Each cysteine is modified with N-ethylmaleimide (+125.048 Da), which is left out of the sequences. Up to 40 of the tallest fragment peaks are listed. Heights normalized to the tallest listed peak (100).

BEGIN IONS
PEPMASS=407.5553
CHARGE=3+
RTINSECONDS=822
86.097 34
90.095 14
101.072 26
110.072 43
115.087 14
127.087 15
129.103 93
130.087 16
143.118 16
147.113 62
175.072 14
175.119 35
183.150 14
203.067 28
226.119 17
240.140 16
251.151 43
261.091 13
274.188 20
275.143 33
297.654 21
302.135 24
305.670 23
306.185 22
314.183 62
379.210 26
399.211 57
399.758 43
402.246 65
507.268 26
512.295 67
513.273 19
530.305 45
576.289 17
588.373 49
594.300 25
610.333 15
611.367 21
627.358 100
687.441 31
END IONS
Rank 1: LHQQSPQQVR - 0.99
PTMs: none
Formula: C51H85N19O16
Monoisotopic mass: 1219.6422 Da
Error: +1.6 ppm
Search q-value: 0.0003
Precursor neutral mass: 1219.644 Da
Order taken from the database: L1-H2
Peak labels: 175.119 y(1); 274.188 y(2); 402.246 y(3); 530.305 y(4); 627.358 y(5); 314.183 y(5)^2; 251.151 b(2); 379.210 b(3); 507.268 b(4); 594.300 b(5); 297.654 b(5)^2; 512.295 y(4)-18; 610.333 y(5)-17; 305.670 y(5)-17^2; 576.289 b(5)-18; 226.119 int PQ; 86.097 imm(L/I); 101.072 imm(Q); 110.072 imm(H)

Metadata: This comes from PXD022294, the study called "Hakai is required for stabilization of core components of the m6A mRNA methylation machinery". Sample origin: Drosophila melanogaster. Sample conditions: strain: S2R+; material: cells; silac mix: Hakai knockdown (heavy) vs lacZ control knockdown (light), forward. The digest was prepared with trypsin. MS2 spectra: HCD, acquired on Q Exactive Plus.